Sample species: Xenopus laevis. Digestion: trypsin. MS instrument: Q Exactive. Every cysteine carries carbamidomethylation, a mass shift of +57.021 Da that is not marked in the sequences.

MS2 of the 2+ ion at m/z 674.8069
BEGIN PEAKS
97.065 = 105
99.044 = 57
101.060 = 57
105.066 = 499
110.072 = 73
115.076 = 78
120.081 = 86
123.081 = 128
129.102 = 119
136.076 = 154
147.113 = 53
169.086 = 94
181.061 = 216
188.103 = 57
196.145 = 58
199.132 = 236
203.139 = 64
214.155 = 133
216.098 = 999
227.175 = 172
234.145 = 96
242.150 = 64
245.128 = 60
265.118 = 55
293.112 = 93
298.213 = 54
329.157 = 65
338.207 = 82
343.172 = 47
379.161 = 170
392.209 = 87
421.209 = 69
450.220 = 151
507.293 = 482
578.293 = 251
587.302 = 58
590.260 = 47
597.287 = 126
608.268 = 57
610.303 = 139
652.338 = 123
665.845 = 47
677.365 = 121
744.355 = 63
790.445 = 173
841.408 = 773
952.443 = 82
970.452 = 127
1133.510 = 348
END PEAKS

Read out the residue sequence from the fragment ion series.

Converting the precursor at m/z 674.8069 (2+) to neutral mass gives 1347.599 Da.

Here is the y series, read from the C-terminus and starting from water plus a proton (19.018):
y1 147.113: +128.095 = K
y2 234.145: +87.032 = S
y4 450.220: +216.075 = a gap consistent with D + T, or E + S
y5 597.287: +147.067 = F
y6 744.355: +147.068 = F
y7 841.408: +97.053 = P
y8 970.452: +129.044 = E
y9 1133.510: +163.058 = Y
Remainder from the last y ion to MH+: 215.10 = a gap consistent with N + T, or Q + S

Series: b; read from: N-terminus; start: a proton (1.007):
b2 216.098: +215.091 = a gap consistent with N + T, or Q + S
b3 379.161: +163.063 = Y

Combined: <gap 215.091>YEPFF<gap 216.075>SK. These steps give only the mass of each gap.

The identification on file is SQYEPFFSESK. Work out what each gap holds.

SQ accounts for the 215.091 gap (calc. 215.091).
SE accounts for the 216.075 gap (calc. 216.075).
Whole peptide: calculated 1347.598 Da, measured 1347.599.

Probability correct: 99%
Identified fragments: [(216.098, "b2"), (841.408, "y7"), (1133.510, "y9"), (379.161, "b3"), (136.076, "imm(Y)"), (450.220, "y4"), (970.452, "y8"), (597.287, "y5"), (129.102, "y1-H2O"), (234.145, "y2"), (293.112, "internal-YE"), (120.081, "imm(F)"), (952.443, "y8-H2O"), (421.209, "y7^2"), (744.355, "y6"), (245.128, "internal-PF"), (188.103, "a2"), (608.268, "internal-PFFSE"), (265.118, "internal-YE-CO"), (147.113, "y1")]